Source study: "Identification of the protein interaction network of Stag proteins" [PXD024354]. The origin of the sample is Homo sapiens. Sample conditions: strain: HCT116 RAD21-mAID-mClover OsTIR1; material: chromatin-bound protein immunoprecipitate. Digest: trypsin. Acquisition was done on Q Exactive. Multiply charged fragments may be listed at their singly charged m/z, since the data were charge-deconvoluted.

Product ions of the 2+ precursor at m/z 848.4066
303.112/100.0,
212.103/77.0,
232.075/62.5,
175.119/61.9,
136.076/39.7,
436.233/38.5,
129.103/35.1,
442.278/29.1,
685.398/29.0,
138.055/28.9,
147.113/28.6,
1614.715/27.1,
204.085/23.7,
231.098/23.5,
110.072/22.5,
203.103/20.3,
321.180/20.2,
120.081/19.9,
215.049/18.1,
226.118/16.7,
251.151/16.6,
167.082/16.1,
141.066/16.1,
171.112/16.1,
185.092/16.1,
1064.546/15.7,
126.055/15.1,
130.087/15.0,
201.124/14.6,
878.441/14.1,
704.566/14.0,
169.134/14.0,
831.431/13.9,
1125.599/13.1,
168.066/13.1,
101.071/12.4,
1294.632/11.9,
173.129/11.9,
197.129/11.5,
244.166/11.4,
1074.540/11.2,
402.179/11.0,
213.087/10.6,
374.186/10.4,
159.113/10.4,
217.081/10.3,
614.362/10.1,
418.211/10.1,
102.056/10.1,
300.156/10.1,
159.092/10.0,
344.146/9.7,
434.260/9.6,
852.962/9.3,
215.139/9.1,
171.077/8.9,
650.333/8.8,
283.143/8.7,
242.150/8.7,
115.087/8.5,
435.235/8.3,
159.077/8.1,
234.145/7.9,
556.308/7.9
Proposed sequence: AC(+57.02)AVETSVDLSEISSK
Match probability: 0.99
PTMs: carbamidomethylation on C2
Chemical formula: C69H118N18O29S
Precursor mass error: -2.7 ppm
Cleavages seen: 10 of 15
Protein match: Cell division cycle-associated protein 2 (CDCA2, Q69YH5)
Taxon: Homo sapiens
Measured neutral mass: 1694.799 Da
Peak identities: 102.056 imm. E, 129.103 y1-H2O, 130.087 y1-NH3, 147.113 y1, 232.075 b2, 234.145 y2, 300.156 internal AVE, 303.112 b3, 321.180 y3, 374.186 a4, 402.179 b4, 434.260 y4, 650.333 y6, 878.441 y8, 1064.546 y10, 1294.632 y12